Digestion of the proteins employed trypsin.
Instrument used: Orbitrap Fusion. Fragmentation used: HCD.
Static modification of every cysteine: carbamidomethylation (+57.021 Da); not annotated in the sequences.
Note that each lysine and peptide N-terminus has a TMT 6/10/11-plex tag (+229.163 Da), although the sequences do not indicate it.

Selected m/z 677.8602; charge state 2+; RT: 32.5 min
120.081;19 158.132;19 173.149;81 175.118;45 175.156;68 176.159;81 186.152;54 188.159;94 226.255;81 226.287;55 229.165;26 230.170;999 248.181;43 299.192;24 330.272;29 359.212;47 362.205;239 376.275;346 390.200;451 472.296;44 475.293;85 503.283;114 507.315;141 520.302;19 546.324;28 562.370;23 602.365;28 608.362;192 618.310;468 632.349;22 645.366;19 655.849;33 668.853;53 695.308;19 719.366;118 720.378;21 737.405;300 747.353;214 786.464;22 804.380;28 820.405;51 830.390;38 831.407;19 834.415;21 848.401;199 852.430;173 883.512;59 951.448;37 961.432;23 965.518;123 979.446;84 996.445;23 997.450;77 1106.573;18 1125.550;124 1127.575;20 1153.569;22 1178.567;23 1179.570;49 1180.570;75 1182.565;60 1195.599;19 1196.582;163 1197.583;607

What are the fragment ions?
y1 +K: 376.275
y2 +M: 507.315
y3 +T: 608.362
y4 +E: 737.405
y5 +D: 852.430
y6 +I: 965.518
b1 +C: 390.200
b2 +I: 503.283
b3 +D: 618.310
b4 +E: 747.353
b5 +T: 848.401
b6 +M: 979.446
y4-NH3: 720.378
y5-H2O: 834.415
b5-H2O: 830.390
b6-H2O: 961.432
a1: 362.205
a2: 475.293
a5: 820.405
a6: 951.448
p-H2O 2+: 668.853
cleaved tag: 230.170

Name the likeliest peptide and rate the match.
CIDETMK
How sure: confident, 99%

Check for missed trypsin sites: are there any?
No.

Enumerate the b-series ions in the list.
b1, b2, b3, b4, b5 and b6.

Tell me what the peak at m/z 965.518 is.
m/z 965.518 corresponds to y6, i.e. the last 6 residues (IDETMK), charge 1+.